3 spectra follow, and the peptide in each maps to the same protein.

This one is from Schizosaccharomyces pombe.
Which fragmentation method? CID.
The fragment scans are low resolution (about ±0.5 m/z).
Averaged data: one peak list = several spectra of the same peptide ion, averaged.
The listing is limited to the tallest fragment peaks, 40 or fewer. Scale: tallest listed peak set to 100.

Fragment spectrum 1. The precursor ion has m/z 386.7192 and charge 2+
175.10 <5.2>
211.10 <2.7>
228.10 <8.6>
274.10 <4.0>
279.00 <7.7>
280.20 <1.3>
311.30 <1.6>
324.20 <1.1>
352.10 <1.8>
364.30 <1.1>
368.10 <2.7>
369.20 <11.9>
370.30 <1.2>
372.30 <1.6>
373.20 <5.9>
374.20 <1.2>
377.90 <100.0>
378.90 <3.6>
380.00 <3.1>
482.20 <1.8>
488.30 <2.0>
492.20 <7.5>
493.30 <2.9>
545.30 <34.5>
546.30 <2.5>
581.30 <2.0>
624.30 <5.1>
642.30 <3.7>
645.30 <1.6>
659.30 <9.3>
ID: INGDVVR, almost certain
Fragment annotation: y1 (175.10), b2-NH3 (211.10), b2 (228.10), y2 (274.10), y3 (373.20), y3 13C (374.20), p-H2O(2+) (377.90), y5 (545.30), y5 13C (546.30), b6-NH3 (581.30), y6-NH3 (642.30), y6 (659.30)

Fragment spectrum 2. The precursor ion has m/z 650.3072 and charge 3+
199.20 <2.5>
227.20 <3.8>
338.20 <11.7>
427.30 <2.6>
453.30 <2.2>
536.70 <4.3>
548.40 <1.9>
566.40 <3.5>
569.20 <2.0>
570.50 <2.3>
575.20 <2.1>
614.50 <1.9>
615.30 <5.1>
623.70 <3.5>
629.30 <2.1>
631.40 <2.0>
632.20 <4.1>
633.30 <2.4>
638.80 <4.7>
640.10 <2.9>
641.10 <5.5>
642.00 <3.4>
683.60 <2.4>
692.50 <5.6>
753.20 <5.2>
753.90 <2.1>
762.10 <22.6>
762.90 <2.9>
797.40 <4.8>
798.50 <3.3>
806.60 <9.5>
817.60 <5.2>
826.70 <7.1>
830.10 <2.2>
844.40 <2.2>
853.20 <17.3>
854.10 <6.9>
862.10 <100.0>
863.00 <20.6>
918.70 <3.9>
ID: LLAEPTHGEM[+15.9949]SNSIDYR, almost certain
Fragment annotation: a2 (199.20), b2 (227.20), y2 (338.20), b4 (427.30), y3 (453.30), y4 (566.40), b13(2+) (692.50), y13(2+) (762.10), b15(2+) (806.60), y15-H2O(2+) or y15-NH3(2+) (853.20), y15(2+) (862.10), y16(2+) (918.70)

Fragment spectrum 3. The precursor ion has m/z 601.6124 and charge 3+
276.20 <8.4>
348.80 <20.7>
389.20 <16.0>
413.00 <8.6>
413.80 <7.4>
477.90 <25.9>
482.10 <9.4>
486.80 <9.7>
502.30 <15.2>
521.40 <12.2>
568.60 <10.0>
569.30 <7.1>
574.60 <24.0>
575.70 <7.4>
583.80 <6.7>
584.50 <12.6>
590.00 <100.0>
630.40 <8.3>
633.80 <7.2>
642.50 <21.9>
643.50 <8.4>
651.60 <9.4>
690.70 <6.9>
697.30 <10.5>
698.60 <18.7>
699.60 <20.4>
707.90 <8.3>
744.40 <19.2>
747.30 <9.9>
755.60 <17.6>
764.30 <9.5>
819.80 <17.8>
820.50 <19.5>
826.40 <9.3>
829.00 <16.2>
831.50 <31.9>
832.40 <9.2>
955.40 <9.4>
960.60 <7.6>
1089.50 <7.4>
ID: QSM[+15.9949]HVDEESNQILEK, almost certain
Fragment annotation: y2 (276.20), y3 (389.20), b8-H2O(2+) (477.90), b4-H2O (482.10), b8(2+) (486.80), y4 (502.30), b9-H2O(2+) (521.40), y5 (630.40), b11(2+) (651.60), b6-NH3 (697.30), b12(2+) (707.90), y6 (744.40), b13(2+) (764.30), b14-H2O(2+) (819.80), b14(2+) or y14-H2O(2+) (829.00), y7 (831.50), y7 13C (832.40), y8 (960.60), y9 (1089.50)

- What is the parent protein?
  Calnexin homolog (cal1, P36581).

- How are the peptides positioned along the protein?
  LLAEPTHGEMSNSIDYR (139-155), INGDVVR (218-224), QSMHVDEESNQILEK (441-455).

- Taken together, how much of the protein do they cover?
  The peptides cover 39 of the 560 residues, i.e. 7%.